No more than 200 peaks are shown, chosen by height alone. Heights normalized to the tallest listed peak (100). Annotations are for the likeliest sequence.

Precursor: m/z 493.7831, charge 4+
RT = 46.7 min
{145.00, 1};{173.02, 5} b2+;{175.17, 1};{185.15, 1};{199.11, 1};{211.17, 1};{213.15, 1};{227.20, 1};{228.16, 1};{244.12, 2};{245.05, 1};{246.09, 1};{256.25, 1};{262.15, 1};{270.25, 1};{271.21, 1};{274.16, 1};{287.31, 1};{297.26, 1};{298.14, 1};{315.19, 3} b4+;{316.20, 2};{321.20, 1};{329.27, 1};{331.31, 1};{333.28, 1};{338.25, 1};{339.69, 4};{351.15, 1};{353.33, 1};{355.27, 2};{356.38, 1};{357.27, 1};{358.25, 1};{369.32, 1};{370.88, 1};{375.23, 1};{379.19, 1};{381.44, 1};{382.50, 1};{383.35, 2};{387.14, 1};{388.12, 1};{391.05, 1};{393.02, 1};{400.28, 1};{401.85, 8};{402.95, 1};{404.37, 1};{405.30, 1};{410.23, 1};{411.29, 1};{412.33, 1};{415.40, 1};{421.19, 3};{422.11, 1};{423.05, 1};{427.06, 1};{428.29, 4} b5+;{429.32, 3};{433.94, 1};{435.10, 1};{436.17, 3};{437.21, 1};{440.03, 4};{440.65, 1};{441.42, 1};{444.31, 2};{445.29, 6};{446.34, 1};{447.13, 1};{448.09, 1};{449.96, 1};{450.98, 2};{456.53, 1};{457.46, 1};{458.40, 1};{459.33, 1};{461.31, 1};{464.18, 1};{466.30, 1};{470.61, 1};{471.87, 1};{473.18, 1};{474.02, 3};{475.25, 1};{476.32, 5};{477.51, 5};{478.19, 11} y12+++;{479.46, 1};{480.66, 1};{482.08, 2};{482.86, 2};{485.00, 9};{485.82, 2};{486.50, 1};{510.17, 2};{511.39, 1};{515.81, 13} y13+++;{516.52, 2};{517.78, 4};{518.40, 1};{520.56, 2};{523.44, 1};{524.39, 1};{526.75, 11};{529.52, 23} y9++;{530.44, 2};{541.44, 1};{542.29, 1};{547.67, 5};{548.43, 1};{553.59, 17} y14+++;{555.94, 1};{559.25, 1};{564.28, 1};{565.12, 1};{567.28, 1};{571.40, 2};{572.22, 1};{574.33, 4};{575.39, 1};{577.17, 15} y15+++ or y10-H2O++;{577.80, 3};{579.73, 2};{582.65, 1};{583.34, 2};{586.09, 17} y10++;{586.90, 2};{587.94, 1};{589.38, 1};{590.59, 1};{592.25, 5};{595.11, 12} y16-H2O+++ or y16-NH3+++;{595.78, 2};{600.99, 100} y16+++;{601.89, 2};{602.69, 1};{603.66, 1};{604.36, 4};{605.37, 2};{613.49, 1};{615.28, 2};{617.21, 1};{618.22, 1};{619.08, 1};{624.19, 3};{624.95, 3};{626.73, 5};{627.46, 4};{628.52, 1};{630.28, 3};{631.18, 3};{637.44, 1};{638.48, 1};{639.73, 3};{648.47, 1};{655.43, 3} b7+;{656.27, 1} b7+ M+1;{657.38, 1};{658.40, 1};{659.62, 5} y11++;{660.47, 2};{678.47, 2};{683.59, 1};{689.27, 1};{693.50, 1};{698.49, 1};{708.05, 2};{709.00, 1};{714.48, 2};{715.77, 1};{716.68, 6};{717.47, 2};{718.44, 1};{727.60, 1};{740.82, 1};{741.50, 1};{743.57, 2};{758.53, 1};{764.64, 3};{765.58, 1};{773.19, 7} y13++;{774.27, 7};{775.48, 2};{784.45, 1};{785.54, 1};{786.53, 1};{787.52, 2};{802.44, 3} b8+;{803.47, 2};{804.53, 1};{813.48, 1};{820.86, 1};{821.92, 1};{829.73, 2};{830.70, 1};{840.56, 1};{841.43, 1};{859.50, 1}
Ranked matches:
- TAAAILNM[+15.9949]LSEKPEVLKK (99%)
Precursor mass error: -2.1 ppm | Cleavages seen: 7 of 17 | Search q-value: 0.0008 | Neutral mass: 1971.103 Da

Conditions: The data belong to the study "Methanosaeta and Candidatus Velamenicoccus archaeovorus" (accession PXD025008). The sample: run type: fraction series; organism: Methanosaeta and Candidatus Velamenicoccus archaeovorus (enrichment culture); material: cells; medium: methanogenic medium with limonene as carbon source; fraction: gel slice 10. The enzyme used for digestion was trypsin. Precursors were fragmented using CID; instrument: LTQ Orbitrap Velos. The fragment scans are low resolution (about ±0.5 m/z).